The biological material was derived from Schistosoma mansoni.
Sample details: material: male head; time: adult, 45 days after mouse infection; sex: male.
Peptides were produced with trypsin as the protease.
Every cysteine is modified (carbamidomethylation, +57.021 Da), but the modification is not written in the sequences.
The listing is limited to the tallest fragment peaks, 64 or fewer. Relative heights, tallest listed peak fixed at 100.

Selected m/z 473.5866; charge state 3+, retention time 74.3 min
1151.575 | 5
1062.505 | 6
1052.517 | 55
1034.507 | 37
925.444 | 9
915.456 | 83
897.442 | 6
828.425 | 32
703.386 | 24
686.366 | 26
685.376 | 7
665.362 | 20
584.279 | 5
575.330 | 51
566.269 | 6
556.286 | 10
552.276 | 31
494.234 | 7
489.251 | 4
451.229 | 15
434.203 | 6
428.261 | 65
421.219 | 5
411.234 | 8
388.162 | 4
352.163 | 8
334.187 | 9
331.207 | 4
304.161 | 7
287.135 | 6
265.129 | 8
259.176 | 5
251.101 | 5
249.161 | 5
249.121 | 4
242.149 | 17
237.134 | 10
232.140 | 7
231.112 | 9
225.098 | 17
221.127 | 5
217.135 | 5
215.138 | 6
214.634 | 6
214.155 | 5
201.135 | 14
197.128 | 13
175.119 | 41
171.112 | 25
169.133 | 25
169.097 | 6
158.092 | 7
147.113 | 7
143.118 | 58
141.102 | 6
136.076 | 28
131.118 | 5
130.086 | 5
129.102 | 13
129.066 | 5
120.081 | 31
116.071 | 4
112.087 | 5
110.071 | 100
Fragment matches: y1 (175.119) | y2 (304.161) | y3 (451.229) | y4 (552.276) | y5 (665.362) | y6 (828.425) | y7 (915.456) | y8 (1052.517) | y9 (1151.575) | b2 (171.112) | y1-NH3 (158.092) | y2-NH3 (287.135) | y3-NH3 (434.203) | y7-H2O (897.442) | y8-H2O (1034.507) | a2 (143.118) | AP-CO internal (141.102) | AP internal (169.097) | PV-CO internal (169.133) | PV internal (197.128) | LT internal (215.138) | TF-CO internal (221.127) | HS internal (225.098) | TF-H2O internal (231.112) | VH internal (237.134) | TF internal (249.121) | SY internal (251.101) | PVH internal (334.187) | HSY internal (388.162) | PVHS internal (421.219) | PVHSY internal (584.279) | immonium H (110.071) | immonium R-NH3 (112.087) | immonium F (120.081) | immonium Y (136.076)
Suggested sequence: VAPVHSYLTFER
Conf.: 0.99
Mods: none
Elemental formula: C66H99N17O18
Calculated mass: 1417.7354 Da
Precursor error: +1.8 ppm
Share of listed intensity explained: 68%
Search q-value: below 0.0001
Measured neutral mass: 1417.738 Da
Order taken from the database: V1-A2